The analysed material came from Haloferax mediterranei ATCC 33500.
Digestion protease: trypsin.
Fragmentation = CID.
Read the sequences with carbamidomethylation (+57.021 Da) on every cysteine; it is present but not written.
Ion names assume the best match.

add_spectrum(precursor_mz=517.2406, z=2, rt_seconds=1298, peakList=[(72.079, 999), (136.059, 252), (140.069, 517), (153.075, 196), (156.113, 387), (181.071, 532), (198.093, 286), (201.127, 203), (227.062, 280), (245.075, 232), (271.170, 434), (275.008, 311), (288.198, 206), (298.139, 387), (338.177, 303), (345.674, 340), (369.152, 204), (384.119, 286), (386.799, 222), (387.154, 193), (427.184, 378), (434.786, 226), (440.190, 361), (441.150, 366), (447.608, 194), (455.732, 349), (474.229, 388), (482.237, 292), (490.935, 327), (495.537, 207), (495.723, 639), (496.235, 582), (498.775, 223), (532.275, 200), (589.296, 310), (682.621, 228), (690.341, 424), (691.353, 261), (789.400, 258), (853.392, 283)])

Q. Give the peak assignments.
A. y4+ (532.275); y5+ +G (589.296); y6+ +T (690.341); y6++ (345.674); y7+ +V (789.400); b2+ +ED (245.075); b2-H2O+ (227.062); b4-H2O+ (427.184); Imm-V (72.079)

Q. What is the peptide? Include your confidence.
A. EDVTGEVER, probability 90%